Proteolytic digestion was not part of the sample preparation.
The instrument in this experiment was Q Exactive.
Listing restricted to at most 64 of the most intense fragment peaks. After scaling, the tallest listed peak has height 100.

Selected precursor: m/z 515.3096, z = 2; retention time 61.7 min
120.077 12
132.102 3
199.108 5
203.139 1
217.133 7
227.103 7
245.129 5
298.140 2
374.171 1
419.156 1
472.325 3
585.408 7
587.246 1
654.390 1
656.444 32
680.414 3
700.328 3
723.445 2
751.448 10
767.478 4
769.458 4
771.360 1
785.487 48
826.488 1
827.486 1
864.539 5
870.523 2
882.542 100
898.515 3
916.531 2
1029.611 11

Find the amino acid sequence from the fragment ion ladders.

The precursor, m/z 515.3096 with charge state 2+, has neutral mass 1028.605 Da.

For the y series, read from the C-terminus and start from water plus a proton (19.018):
y1 132.102: +113.084 = L/I
y2 203.139: +71.037 = A
y4 472.325: +269.186 = perhaps L/I + R (order unknown)
y5 585.408: +113.083 = L/I
y6 656.444: +71.036 = A
y7 785.487: +129.043 = E
y8 882.542: +97.055 = P
Gap between the last y ion and the whole peptide (MH+): 147.07 = F

b series, read from the N-terminus, starting from a proton (1.007):
b2 245.129: +244.122 = perhaps F + P, or L/I + M (order unknown)
b3 374.171: +129.042 = E
b? 898.515: +524.344 = residues left unassigned
How far from the last b ion to MH+ minus water? 113.09 = L/I

Result: FPEAL{269.186}AL, incomplete where a mass is shown. L is written for L/I.

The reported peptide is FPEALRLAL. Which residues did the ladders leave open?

The gap of 269.186 is RL, calculated 269.185.
Peptide mass: 1028.602 Da (calculated).

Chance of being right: 98%
Peaks accounted for: 132.102 is y1+, 199.108 is PE-CO internal, 203.139 is y2+, 217.133 is a2+, 227.103 is PE internal, 245.129 is b2+, 298.140 is PEA internal, 374.171 is b3+, 472.325 is y4+, 585.408 is y5+, 656.444 is y6+, 767.478 is y7-H2O+, 785.487 is y7+, 870.523 is a8+, 882.542 is y8+, 898.515 is b8+, 1029.611 is parent+